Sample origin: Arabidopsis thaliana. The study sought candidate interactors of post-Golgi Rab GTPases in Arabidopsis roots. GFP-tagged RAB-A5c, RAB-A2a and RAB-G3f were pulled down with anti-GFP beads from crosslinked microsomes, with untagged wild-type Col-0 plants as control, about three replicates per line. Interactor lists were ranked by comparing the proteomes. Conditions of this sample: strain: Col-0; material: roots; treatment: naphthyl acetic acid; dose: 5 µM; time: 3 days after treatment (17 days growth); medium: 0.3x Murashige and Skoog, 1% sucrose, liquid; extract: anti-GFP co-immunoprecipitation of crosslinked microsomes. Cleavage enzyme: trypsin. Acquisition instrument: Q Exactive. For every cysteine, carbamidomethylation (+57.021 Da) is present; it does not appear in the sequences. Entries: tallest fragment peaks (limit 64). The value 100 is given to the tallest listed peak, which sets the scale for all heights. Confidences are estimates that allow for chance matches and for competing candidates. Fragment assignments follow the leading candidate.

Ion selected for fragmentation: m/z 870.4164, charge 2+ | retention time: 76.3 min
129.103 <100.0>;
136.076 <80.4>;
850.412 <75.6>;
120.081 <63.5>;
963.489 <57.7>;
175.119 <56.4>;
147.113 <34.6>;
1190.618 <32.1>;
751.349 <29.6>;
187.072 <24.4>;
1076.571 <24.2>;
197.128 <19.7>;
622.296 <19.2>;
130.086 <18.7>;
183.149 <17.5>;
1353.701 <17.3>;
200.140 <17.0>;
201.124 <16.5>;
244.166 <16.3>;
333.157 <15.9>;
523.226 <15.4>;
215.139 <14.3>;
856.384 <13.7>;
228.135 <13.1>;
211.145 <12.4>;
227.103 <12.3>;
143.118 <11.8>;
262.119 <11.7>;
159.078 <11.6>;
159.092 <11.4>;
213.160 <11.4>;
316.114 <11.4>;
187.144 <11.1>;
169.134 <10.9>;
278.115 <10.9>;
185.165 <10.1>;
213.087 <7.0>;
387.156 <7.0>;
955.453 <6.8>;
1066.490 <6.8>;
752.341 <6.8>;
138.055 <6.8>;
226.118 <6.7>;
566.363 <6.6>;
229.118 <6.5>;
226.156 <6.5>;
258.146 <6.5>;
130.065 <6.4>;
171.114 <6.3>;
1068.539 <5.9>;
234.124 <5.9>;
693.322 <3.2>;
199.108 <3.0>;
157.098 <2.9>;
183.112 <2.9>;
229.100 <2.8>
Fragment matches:
136.076	Imm-Y
159.078	a2
175.119	y1
185.165	internal IV-CO
187.072	b2
200.140	internal NL-CO
201.124	internal VE-CO
213.160	internal IV
228.135	internal NL
229.118	internal VE
278.115	internal YN
316.114	b3
387.156	b4
523.226	y4
622.296	y5
751.349	y6
850.412	y7
963.489	y8
1076.571	y9
1190.618	y10
1353.701	y11
Sequence: GEEAYNLIVEVSCTR - 99%
Modifications: only the fixed ones
Elemental formula: C73H118N20O27S
Theoretical neutral mass: 1738.8196 Da
Mass error: -0.8 ppm
Neutral mass: 1738.818 Da
Order not fixed by the main ion series: G1-E2, S12-T14